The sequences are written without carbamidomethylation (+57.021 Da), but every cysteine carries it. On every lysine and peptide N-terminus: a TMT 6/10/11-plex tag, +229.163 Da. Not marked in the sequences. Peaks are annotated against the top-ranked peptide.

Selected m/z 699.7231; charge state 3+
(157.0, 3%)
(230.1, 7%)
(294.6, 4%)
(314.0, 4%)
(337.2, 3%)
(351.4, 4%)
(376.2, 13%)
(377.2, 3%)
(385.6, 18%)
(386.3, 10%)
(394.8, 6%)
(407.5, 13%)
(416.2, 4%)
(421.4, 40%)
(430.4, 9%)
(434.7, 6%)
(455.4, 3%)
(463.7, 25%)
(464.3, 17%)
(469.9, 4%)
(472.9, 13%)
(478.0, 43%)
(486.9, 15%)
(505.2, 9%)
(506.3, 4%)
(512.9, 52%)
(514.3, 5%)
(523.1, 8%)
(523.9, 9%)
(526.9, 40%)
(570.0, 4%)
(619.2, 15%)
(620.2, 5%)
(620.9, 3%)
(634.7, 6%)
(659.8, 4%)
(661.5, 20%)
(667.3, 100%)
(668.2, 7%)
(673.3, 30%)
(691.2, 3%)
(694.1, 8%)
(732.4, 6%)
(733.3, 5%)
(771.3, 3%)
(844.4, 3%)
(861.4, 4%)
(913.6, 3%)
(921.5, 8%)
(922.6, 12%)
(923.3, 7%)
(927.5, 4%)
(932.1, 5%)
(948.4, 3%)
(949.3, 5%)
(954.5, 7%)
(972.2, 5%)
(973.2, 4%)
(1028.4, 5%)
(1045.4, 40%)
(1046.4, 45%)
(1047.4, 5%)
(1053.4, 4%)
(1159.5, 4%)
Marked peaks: y1 (376.2), y2 (505.2), y3 (619.2), y4 (732.4), y6 (948.4), y7 (1045.4), y7²⁺ (523.1), b3²⁺ (434.7), b5²⁺ (526.9), y5-NH3 (844.4), b3-H3PO4²⁺ (385.6), b4-H3PO4²⁺ (421.4), b5-H3PO4 (954.5), b5-H3PO4²⁺ (478.0), b7-H3PO4²⁺ (570.0), a2 (673.3), p-H3PO4³⁺ (667.3), p-H2O³⁺ (694.1), y1 M+1 (377.2), y2 M+1 (506.3), y3 M+1 (620.2)
Sequence: KNS[Phospho]AIPSELNEK
Conf.: 0.99
PTMs: phosphorylation on S3; Precursor error: -0.6 ppm; Protein: Optineurin (OPTN, Q96CV9); Order not shown by the fragments: K1-S3, A4-I5, S7-E8

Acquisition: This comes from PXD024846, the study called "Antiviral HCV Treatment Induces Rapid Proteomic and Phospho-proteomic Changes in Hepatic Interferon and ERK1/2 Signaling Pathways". The sample is from Homo sapiens. The sample: material: liver biopsy; clinical group: chronic hepatitis C virus infection; treatment: before and after direct-acting antiviral therapy mixed in TMT plex. Instrument for these spectra: Orbitrap Fusion. Expect fragment mass errors of up to 0.5 m/z.